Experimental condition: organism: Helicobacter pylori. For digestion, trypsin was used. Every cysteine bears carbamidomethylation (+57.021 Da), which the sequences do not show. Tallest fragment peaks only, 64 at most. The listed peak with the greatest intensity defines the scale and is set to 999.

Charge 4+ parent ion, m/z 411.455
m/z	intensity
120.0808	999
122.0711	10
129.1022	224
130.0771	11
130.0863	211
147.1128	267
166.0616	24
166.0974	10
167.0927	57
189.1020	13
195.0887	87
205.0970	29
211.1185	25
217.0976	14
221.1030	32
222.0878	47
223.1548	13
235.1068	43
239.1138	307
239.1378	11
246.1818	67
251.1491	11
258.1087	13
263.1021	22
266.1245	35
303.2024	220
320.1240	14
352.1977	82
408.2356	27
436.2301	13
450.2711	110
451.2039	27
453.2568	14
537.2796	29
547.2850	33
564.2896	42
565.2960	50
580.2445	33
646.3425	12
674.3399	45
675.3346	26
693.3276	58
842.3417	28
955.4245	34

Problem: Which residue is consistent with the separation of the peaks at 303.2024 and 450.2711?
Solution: The gap is 147.0687, which matches phenylalanine (F), residue mass 147.0684.

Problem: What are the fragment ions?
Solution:
mz,ion
147.1128,y1 +K
246.1818,y2 +V
303.2024,y3 +G
450.2711,y4 +F
565.2960,y5 +D
239.1138,b2 +TH
352.1977,b3 +I
537.2796,b5 +GQ
674.3399,b6 +H
129.1022,y1-H2O
130.0863,y1-NH3
547.2850,y5-H2O
221.1030,b2-H2O
211.1185,a2
646.3425,a6
205.0970,FG internal
223.1548,HI-CO internal
235.1068,FD-CO internal
251.1491,HI internal
258.1087,QE internal
263.1021,FD internal
266.1245,QH internal
320.1240,DFG internal
436.2301,HIGQ internal
451.2039,GQHQ internal
120.0808,F immonium

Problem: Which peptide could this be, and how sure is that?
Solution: THIGQHQEFDFGVK (0.99)

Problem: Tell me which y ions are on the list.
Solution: y1, y2, y3, y4 and y5.

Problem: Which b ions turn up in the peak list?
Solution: b2, b3, b5 and b6.

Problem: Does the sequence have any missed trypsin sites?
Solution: None present.

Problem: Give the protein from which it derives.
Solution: Outer membrane protein (AM496_06810, A0ABD4B4A8, Helicobacter pylori), residues 225 to 238; it is shared, with other genes numbering 7.